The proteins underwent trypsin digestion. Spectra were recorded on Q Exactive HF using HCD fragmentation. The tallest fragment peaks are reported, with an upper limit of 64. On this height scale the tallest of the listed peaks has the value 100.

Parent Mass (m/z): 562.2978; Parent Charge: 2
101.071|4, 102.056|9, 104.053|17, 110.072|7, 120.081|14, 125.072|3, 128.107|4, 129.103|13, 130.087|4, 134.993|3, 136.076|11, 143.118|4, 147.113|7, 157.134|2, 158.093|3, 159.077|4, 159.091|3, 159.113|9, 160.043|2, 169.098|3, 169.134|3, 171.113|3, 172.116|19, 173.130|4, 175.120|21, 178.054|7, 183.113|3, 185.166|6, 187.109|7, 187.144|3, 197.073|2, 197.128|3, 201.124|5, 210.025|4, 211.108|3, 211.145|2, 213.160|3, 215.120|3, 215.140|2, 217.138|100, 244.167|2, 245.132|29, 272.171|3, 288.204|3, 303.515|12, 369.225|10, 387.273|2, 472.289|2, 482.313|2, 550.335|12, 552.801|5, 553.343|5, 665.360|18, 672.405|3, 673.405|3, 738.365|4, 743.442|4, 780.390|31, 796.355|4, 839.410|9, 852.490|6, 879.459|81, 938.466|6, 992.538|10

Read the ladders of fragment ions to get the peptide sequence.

The 2+ precursor at m/z 562.2978 corresponds to a neutral mass of 1122.581 Da.

y ions in order from the C-terminus, measured from water plus a proton (19.018):
y1 175.120: +156.102 = R
y2 288.204: +113.084 = L/I
y3 387.273: +99.069 = V
y4 550.335: +163.062 = Y
y5 665.360: +115.025 = D
y6 780.390: +115.030 = D
y7 879.459: +99.069 = V
y8 992.538: +113.079 = L/I
Step from the final y ion to the whole peptide (MH+): 131.05 = M

Spectrum assigned to MIVDDYVLR (calc. 1122.574 Da). Telling L from I takes more than these masses.

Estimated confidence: near certain, 99%
Ion assignments:
- 104.053: immonium M
- 136.076: immonium Y
- 158.093: y1-NH3
- 175.120: y1
- 185.166: int IV-CO
- 213.160: int IV
- 217.138: a2
- 245.132: b2
- 288.204: y2
- 387.273: y3
- 550.335: y4
- 665.360: y5
- 780.390: y6
- 879.459: y7
- 992.538: y8